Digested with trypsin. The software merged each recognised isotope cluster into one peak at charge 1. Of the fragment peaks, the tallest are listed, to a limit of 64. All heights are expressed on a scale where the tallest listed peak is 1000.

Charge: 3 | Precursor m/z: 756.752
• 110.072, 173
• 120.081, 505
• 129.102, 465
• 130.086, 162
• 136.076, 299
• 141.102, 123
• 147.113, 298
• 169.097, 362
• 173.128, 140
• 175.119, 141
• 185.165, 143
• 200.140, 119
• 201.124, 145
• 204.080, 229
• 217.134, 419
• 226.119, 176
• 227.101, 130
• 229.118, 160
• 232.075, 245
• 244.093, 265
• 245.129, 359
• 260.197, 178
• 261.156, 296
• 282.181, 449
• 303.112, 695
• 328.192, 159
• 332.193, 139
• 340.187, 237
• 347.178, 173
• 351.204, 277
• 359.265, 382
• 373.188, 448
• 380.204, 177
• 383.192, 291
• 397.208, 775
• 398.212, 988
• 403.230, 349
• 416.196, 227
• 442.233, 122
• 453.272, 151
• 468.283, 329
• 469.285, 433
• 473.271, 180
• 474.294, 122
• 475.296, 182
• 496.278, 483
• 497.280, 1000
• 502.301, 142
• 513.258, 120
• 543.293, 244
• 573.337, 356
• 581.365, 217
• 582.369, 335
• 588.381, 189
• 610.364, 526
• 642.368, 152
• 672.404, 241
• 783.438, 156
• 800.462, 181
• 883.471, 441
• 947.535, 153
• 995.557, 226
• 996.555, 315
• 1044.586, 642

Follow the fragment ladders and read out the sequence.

The precursor at m/z 756.752 with charge 3+ has a neutral mass of 2267.234 Da.

We read the y series from the C-terminus, starting from water plus a proton (19.018):
y1 147.113: +128.095 = K
y2 261.156: +114.043 = N
y3 332.193: +71.037 = A
y4 403.230: +71.037 = A
y5 502.301: +99.071 = V
y6 573.337: +71.036 = A
y7 672.404: +99.067 = V
y8 800.462: +128.058 = Q
y9 947.535: +147.073 = F
y10 1044.586: +97.051 = P
From the end of the y ladder to the whole peptide (MH+): 1223.66 = an unassigned stretch

Take a proton (1.007) as the start and read the b series from the N-terminus:
b2 232.075: +231.068 = a gap that may be A + C(+57.02) (this step gives no order)
b3 303.112: +71.037 = A
b4 416.196: +113.084 = L/I
b ion 883.471: +467.275 = an unassigned stretch
b ion 996.555: +113.084 = L/I

The complement of y 1044.586 lies 228.11 from b 996.555: a gap that may be D + L/I, or E + V, or M + P (this step gives no order)

So far the sequence reads [231.068 Da]AL[467.275 Da]L[228.11 Da]PFQVAVAANK, with masses in place of the unread parts. L is written for L/I.

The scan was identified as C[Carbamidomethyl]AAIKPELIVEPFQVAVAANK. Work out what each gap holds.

C[Carbamidomethyl]A accounts for the 231.068 gap (calc. 231.068).
KPEL accounts for the 467.275 gap (calc. 467.274).
VE accounts for the 228.11 gap (calc. 228.111).
The whole peptide comes to 2267.235 Da, against 2267.234 measured.

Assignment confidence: very strong
Fragment ions: b3 (303.11); y10 (1044.59); imm(F) (120.08); y1-H2O (129.10); internal PFQ (373.19); b8 (883.47); y6 (573.34); y4 (403.23); internal IKPE (468.28); b9 (996.56); y1 (147.11); y2 (261.16); b2 (232.08); internal PFQVA (543.29); y7 (672.40); internal PEL (340.19); a2 (204.08); b4 (416.20); y8 (800.46); y1-NH3 (130.09); y7-NH3++ (328.19); y8-NH3 (783.44); y9 (947.54); internal PELI (453.27); y5 (502.30); y3 (332.19)